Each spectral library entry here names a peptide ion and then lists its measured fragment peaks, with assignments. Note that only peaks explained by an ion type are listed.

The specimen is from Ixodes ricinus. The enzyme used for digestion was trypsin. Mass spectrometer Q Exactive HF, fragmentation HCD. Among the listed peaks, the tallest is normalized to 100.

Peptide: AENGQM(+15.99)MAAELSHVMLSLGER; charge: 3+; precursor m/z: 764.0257
	110.072; I=27.5 [immonium H]
	173.093; I=70.8 [a2]
	175.119; I=23.3 [y1]
	201.087; I=45.2 [b2]
	561.304; I=30.3 [y5]
	721.377; I=31.6 [y13 2+]
	756.893; I=26.3 [y14 2+]
	757.391; I=29.3 [y14 2+ 13C]
	805.424; I=100.0 [y7]
	822.416; I=23.3 [y15 2+]
	822.910; I=28.6 [y15 2+ 13C]
	904.491; I=55.0 [y8]
	1041.552; I=32.6 [y9]
	1128.579; I=45.6 [y10]
	1241.669; I=27.2 [y11]
Estimated probability: 95%